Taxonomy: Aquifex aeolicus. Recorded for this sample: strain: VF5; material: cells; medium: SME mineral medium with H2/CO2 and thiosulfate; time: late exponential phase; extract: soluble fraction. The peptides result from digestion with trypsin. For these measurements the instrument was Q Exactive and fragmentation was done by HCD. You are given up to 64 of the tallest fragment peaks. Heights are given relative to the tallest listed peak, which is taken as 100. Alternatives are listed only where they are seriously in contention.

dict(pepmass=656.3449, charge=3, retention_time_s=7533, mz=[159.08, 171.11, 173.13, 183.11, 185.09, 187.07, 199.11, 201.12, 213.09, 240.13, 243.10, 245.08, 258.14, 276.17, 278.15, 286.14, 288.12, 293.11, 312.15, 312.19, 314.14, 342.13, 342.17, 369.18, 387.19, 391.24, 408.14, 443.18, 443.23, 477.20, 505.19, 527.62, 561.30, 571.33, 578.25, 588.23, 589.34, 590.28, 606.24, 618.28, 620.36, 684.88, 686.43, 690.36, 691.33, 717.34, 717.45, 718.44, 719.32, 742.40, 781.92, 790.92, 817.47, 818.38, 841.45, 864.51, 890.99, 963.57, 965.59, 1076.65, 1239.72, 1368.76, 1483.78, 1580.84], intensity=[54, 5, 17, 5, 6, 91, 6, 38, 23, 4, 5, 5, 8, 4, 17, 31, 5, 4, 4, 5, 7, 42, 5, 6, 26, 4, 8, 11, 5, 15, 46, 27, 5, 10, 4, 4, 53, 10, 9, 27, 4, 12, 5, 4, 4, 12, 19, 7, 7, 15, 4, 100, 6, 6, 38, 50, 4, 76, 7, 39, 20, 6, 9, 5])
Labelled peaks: 278.15 -> y2 +MK | 391.24 -> y3 +L | 589.34 -> y5 +PT | 864.51 -> y7 +FK | 963.57 -> y8 +V | 1076.65 -> y9 +I | 1239.72 -> y10 +Y | 620.36 -> y10^2 | 1368.76 -> y11 +E | 684.88 -> y11^2 | 1483.78 -> y12 +D | 742.40 -> y12^2 | 1580.84 -> y13 +P | 790.92 -> y13^2 | 841.45 -> y14^2 +T | 561.30 -> y14^3 | 890.99 -> y15^2 +V | 187.07 -> b2 +GE | 286.14 -> b3 +V | 387.19 -> b4 +T | 571.33 -> y5-H2O | 781.92 -> y13-H2O^2 | 369.18 -> b4-H2O | 159.08 -> a2 | 258.14 -> a3 | 171.11 -> internal TP-CO | 173.13 -> internal VT-CO | 183.11 -> internal VT-H2O | 185.09 -> internal PD-CO | 199.11 -> internal TP | 201.12 -> internal VT | 213.09 -> internal PD | 245.08 -> internal DE | 276.17 -> internal FK | 293.11 -> internal EY | 312.19 -> internal PTL | 314.14 -> internal TPD | 342.13 -> internal PDE | 408.14 -> internal DEY | 443.18 -> internal TPDE | 443.23 -> internal PTLM | 505.19 -> internal PDEY | 618.28 -> internal PDEYI | 717.34 -> internal PDEYIV
Top hit: GEVTPDEYIVFKPTLMK
Confidence in the match: almost certain
Modified residues: none; Calculated monoisotopic mass: 1966.0122 Da; Mass error: +0.4 ppm; Intensity explained: 86%; Organism: Aquifex aeolicus